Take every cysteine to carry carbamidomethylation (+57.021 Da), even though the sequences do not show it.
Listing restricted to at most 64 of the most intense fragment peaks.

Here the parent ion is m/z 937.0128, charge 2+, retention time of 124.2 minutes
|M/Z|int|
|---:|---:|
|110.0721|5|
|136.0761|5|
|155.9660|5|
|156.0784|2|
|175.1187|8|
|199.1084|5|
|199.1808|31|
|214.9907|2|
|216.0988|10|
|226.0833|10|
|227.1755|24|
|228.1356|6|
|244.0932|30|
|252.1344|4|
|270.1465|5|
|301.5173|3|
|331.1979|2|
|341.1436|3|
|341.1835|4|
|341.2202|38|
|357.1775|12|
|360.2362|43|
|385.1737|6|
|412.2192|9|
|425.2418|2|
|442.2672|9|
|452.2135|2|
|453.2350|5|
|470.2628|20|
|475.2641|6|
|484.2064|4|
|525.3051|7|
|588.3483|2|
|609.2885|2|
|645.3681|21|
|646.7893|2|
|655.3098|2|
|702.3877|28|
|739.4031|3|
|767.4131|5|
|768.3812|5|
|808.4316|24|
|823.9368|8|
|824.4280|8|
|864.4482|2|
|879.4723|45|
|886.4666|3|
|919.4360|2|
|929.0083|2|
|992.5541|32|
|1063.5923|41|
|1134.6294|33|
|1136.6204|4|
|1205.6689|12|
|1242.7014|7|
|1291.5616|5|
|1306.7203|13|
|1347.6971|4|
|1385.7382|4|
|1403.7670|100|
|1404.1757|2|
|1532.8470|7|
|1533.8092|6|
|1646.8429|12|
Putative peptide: IINEPTAAAIAYGLDKGR, near certain
Mods: none
Chemical formula: C83H137N23O26
Theoretical neutral mass: 1872.0105 Da
Precursor error: +0.3 ppm
Explained intensity: 87%
Bonds covered: 15 of 17
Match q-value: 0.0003
Marked peaks:
175.1187,y1
360.2362,y3
475.2641,y4
588.3483,y5
645.3681,y6
808.4316,y7
879.4723,y8
992.5541,y9
1063.5923,y10
1134.6294,y11
1205.6689,y12
1306.7203,y13
1403.7670,y14
702.3877,y14(2+)
1646.8429,y16
823.9368,y16(2+)
227.1755,b2
341.2202,b3
470.2628,b4
739.4031,b7
453.2350,b4-NH3
864.4482,b9-NH3
199.1808,a2
442.2672,a4
199.1084,internal-PT
216.0988,internal-NE-CO
226.0833,internal-NE-H2O
228.1356,internal-IN
244.0932,internal-NE
252.1344,internal-PTA-H2O
270.1465,internal-PTA
341.1436,internal-NEP
341.1835,internal-PTAA
357.1775,internal-INE
412.2192,internal-PTAAA
525.3051,internal-PTAAAI
136.0761,Imm-Y

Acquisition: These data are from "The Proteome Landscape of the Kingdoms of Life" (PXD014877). Conditions of this sample: organism: Gallus gallus; fraction: high-pH fraction 7. For digestion, trypsin was used. The mass spectrometer used was Q Exactive, with HCD as the fragmentation method.